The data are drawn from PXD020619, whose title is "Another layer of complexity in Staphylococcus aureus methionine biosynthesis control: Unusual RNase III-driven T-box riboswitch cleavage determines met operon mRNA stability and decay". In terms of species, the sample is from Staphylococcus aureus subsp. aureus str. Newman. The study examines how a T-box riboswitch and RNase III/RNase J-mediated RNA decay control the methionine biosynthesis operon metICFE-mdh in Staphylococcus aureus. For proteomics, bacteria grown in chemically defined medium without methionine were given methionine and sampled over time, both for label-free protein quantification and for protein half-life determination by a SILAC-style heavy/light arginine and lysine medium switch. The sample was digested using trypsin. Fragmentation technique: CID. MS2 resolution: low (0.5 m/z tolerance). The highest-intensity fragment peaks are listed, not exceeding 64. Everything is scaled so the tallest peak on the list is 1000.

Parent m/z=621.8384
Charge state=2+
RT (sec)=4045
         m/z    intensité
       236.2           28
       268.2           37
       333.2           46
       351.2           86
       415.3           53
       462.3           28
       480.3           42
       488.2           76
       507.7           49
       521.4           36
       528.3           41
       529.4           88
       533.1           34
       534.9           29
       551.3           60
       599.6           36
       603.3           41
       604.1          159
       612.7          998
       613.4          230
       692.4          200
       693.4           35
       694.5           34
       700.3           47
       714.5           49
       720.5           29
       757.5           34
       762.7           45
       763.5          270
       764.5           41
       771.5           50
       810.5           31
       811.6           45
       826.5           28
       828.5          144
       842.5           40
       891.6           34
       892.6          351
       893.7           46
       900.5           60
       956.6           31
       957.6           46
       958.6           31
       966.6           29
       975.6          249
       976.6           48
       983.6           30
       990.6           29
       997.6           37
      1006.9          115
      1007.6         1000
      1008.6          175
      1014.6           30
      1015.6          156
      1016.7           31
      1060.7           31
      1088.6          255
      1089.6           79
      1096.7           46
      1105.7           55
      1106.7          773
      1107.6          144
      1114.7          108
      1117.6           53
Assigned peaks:
| m/z | ion |
|---|---|
| 268.2 | y2 +LK[Label:13C(6)15N(2)] |
| 415.3 | y3 +F |
| 529.4 | y4 +N |
| 692.4 | y5 +Y |
| 763.5 | y6 +A |
| 892.6 | y7 +E |
| 1007.6 | y8 +D |
| 1106.7 | y9 +V |
| 236.2 | b2 +K[Label:13C(6)15N(2)]V |
| 351.2 | b3 +D |
| 480.3 | b4 +E |
| 551.3 | b5 +A |
| 714.5 | b6 +Y |
| 828.5 | b7 +N |
| 975.6 | b8 +F |
| 1088.6 | b9 +L |
| 333.2 | b3-H2O |
| 462.3 | b4-H2O |
| 810.5 | b7-H2O |
| 957.6 | b8-H2O |
| 1060.7 | a9 |
| 612.7 | precursor-H2O++ |
| 693.4 | y5 M+1 |
| 764.5 | y6 M+1 |
| 893.7 | y7 M+1 |
| 976.6 | b8 M+1 |
| 1008.6 | y8 M+1 |
| 1107.6 | y9 M+1 |
Matches: {"K[Label:13C(6)15N(2)]VDEAYNFLK[Label:13C(6)15N(2)]": "high"}
Cleavages seen: 9 of 9 | Source protein: Small ribosomal subunit protein uS2 (rpsB, A6QGF6) | Position in protein: 49-58 | Residues whose order the peaks leave open: none